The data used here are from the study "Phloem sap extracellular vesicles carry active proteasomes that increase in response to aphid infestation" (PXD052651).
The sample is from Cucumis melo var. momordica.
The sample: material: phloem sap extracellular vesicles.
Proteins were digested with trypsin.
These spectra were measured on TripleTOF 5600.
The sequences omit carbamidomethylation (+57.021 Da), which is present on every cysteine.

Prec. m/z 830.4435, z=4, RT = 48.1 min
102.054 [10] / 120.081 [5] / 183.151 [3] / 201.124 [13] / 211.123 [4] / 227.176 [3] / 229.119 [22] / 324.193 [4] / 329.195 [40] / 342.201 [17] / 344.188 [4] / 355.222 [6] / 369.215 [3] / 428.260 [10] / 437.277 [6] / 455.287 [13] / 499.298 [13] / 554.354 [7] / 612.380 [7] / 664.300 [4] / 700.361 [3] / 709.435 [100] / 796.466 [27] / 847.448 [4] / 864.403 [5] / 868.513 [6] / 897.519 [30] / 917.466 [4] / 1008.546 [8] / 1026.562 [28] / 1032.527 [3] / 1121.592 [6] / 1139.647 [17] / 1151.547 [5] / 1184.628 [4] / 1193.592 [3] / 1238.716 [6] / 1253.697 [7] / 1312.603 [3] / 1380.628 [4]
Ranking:
  EVLLVSNIKEQFSTDFTEVIETSPLAVPGR, 0.99
PTMs: none; Elemental formula: C149H240N36O49; Mass error: +1.6 ppm; Share of listed intensity explained: 89%; Backbone bonds with an ion: 16 of 29; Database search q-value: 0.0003; Taxon: Cucumis melo; Observed mass: 3317.745 Da; Order not fixed by the main ion series: E1-V2, S6-I8, K9-Q11, F12-E18, P28-R30
Peaks accounted for:
mz,ion
329.195,y3
428.260,y4
499.298,y5
612.380,y6
709.435,y7
355.222,y7^2+
796.466,y8
897.519,y9
1026.562,y10
1139.647,y11
1238.716,y12
229.119,b2
342.201,b3
455.287,b4
554.354,b5
868.513,b8
1253.697,b11
1008.546,y10-H2O
324.193,b3-H2O
437.277,b4-H2O
917.466,b16-NH3^2+
1032.527,b18-NH3^2+
102.054,a1
201.124,a2
227.176,internal LL
369.215,internal SPLA
120.081,immonium F